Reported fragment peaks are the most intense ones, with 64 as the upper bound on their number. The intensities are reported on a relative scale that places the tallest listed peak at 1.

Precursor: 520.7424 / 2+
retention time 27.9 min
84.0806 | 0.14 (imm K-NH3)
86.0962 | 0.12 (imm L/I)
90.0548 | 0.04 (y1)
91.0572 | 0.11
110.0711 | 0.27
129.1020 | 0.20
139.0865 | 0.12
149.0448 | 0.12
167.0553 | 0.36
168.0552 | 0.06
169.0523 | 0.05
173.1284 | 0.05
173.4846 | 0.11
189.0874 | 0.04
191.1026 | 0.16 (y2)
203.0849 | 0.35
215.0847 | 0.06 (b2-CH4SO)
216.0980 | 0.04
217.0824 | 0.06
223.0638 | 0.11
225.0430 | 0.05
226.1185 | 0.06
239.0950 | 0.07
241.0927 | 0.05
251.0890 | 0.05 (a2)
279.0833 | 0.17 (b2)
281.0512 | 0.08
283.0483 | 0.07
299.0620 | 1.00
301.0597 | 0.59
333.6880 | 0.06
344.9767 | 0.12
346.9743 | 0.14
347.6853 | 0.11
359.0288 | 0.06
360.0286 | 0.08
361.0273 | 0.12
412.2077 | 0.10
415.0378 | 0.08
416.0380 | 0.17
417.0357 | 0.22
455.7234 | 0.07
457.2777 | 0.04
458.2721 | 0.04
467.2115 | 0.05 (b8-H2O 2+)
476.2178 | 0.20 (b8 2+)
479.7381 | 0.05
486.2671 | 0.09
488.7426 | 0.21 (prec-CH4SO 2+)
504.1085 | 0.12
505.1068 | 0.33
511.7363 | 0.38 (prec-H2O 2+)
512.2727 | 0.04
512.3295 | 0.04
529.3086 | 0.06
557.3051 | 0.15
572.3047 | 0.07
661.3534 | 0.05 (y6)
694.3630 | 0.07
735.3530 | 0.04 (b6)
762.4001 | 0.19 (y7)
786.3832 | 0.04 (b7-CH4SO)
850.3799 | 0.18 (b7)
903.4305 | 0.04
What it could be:
#1 M(ox)MTNKLDTA: 60%
#2 MM(ox)TNKLDTA: 35%
Protein's organism: Homo sapiens

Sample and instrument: The sample under study is from Homo sapiens. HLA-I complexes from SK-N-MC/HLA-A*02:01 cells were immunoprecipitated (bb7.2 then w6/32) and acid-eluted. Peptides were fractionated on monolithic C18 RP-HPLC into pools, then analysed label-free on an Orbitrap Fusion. Recorded for this sample: run type: fraction series; strain: SK-N-MC expressing HLA-A*02:01; material: cells; health: Ewing sarcoma; treatment: interferon gamma; dose: 100 IU/mL; time: 24 h; extract: HLA class I peptides (bb7.2 immunoprecipitation); fraction: 2. Peptides analyzed as is, no protease digest. Spectra were acquired by HCD fragmentation; the instrument was Orbitrap Fusion.